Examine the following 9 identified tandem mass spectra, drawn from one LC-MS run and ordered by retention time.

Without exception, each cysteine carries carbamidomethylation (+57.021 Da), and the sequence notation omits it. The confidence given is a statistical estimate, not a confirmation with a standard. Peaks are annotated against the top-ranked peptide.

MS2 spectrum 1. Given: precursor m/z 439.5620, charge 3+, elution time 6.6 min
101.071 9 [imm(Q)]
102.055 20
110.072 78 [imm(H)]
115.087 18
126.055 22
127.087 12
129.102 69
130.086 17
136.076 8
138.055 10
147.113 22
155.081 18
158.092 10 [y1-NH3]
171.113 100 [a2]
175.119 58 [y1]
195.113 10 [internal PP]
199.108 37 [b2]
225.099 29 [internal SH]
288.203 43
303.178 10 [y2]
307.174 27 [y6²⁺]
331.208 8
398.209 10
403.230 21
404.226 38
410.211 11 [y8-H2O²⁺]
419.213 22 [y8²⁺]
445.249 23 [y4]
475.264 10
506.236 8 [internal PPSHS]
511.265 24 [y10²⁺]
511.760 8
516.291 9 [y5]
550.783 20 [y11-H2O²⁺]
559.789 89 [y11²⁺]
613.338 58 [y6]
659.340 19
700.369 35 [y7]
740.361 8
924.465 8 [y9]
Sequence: TPPPSHSPAAAQR
Estimated confidence: 99%
From protein: Imelysin-like domain-containing protein (MXAN_2965, Q1D849)
Protein's organism: Myxococcus xanthus

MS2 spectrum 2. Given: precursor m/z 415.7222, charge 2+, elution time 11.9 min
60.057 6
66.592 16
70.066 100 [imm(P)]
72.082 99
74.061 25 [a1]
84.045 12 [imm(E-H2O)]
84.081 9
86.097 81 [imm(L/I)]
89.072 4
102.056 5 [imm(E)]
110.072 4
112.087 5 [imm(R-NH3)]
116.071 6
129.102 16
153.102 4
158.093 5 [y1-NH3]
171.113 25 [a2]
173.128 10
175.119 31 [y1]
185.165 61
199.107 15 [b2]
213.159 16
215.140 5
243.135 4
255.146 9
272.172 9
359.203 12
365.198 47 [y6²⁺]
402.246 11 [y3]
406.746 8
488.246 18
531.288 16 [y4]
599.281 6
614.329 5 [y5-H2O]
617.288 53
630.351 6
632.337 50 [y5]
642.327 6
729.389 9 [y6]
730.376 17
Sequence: TPTENLR
Estimated confidence: 99%
From protein: Fructose-1,6-bisphosphatase (glpX, Q1D3Z7)
Protein's organism: Myxococcus xanthus

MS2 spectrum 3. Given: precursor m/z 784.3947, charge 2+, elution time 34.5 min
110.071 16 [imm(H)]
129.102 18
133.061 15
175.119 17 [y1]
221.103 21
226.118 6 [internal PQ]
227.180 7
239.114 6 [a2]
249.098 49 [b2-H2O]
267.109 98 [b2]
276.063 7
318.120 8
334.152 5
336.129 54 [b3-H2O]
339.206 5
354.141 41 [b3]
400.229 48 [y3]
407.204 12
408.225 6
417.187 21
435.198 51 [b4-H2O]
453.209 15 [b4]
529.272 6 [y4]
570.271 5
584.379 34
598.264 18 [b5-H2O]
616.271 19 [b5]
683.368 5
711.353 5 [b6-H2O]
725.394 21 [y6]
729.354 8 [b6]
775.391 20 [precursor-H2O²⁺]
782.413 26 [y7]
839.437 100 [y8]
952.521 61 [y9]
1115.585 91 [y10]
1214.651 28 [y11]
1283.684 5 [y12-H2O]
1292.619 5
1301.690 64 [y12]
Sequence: EHSVYLGGPVEPQR
Estimated confidence: 99%
From protein: UPF0301 protein MXAN_2022 (MXAN_2022, Q1DAS2)
Protein's organism: Myxococcus xanthus

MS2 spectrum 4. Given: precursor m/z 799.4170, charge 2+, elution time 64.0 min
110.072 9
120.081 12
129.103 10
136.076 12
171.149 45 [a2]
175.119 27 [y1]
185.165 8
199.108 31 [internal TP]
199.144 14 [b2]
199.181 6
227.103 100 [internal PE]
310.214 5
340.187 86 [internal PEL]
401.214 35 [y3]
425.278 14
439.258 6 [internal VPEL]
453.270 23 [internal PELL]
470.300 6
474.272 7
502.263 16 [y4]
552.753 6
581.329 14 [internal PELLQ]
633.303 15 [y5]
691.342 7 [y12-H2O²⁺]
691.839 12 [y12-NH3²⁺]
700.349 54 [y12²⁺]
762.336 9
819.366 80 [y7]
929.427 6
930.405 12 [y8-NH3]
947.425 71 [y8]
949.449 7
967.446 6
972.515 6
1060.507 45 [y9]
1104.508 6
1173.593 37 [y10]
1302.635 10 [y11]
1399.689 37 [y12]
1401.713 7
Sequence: VVPELLQGEMTPER
Estimated confidence: 99%
From protein: Lipid-A-disaccharide synthase (lpxB, Q1D393)
Protein's organism: Myxococcus xanthus

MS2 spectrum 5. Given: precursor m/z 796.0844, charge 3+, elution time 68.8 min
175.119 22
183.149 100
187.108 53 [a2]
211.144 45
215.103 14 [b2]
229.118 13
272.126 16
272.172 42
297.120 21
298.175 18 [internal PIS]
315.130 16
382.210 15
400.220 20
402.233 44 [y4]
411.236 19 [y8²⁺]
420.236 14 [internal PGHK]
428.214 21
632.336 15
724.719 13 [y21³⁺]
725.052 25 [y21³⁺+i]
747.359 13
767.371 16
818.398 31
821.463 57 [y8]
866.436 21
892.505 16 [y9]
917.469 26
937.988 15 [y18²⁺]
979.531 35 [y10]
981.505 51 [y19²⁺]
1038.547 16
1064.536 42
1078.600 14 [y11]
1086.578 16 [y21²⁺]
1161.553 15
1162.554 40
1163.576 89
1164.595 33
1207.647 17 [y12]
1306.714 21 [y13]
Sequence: DVPISGPEWVVEVSAPGHKPASK
Estimated confidence: 90%
From protein: Serine/threonine protein kinase (MXAN_5696, Q1D0I9)
Protein's organism: Myxococcus xanthus

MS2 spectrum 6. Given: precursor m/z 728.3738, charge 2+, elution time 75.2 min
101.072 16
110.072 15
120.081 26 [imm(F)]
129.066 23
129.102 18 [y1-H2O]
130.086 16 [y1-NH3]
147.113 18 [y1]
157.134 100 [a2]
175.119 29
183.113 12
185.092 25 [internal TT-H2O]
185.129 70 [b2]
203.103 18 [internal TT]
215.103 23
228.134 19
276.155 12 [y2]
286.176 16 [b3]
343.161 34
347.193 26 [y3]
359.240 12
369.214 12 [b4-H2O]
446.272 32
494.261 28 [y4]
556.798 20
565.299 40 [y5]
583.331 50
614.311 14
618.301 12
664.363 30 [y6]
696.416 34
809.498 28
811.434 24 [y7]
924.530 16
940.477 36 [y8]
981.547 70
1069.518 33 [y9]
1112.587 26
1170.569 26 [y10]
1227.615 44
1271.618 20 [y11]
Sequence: ALTTEEFVAFAEK
Estimated confidence: 99%
From protein: Aminopeptidase N (MXAN_5137, Q1D232)
Protein's organism: Myxococcus xanthus

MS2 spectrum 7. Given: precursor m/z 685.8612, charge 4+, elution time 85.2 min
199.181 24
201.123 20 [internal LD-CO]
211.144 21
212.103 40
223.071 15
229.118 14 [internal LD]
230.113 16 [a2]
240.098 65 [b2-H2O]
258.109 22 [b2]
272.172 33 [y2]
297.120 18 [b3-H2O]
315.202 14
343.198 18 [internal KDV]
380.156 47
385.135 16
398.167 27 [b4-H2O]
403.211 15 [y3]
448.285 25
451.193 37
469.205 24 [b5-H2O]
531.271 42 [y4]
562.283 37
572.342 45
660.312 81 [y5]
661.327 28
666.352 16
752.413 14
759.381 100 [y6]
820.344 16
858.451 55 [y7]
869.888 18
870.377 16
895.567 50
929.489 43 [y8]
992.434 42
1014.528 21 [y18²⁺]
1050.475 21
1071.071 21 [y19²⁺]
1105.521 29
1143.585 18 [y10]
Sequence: EQGTAILDDVAKDLKDVAVVEQMPR
Estimated confidence: 90%
From protein: Translation initiation factor IF-3 (infC, Q1DES4)
Protein's organism: Myxococcus xanthus

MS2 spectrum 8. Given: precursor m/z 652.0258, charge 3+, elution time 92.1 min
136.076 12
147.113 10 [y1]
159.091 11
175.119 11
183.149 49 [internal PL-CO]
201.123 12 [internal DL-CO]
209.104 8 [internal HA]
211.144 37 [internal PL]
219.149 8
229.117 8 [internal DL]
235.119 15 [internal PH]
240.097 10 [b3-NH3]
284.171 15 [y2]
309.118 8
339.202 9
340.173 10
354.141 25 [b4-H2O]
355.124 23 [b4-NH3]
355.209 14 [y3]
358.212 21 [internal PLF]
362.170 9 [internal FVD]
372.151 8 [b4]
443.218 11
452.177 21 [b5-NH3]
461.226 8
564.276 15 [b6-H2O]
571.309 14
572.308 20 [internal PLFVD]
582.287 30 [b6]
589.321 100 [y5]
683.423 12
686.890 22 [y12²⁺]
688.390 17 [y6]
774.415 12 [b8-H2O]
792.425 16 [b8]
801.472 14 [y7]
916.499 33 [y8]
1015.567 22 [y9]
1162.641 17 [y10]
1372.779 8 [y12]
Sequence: QGADPLPLFVDLVPHAHK
Estimated confidence: 99%
From protein: Uncharacterized protein (MXAN_4180, Q1D4R8)
Protein's organism: Myxococcus xanthus

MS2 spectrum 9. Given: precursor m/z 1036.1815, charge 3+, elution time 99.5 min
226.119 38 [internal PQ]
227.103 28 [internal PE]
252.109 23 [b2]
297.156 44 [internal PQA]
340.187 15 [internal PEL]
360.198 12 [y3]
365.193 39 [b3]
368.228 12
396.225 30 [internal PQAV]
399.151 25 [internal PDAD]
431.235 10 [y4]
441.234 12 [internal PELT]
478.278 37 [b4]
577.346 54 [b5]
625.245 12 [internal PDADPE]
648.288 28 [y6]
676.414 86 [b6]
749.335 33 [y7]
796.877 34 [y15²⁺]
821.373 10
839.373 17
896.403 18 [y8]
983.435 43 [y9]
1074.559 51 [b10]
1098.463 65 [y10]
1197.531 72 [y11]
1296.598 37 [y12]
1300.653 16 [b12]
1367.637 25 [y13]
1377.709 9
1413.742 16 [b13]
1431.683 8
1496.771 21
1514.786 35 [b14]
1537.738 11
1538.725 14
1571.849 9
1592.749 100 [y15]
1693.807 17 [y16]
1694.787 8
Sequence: NHLIVVPDADPELTPQAVVDSFTGCAGQR
Estimated confidence: 99%
From protein: Methylmalonate-semialdehyde dehydrogenase (mmsA, Q1DG19)
Protein's organism: Myxococcus xanthus

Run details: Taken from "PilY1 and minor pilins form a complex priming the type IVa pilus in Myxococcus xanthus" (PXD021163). Derived from Myxococcus xanthus DK 1622. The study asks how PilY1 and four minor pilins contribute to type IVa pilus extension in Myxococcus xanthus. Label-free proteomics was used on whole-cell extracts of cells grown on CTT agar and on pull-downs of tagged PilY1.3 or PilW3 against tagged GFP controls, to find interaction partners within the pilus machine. Recorded for this sample: strain: DK1622 derivative. Proteolysis was carried out with trypsin. The spectra were recorded on Q Exactive.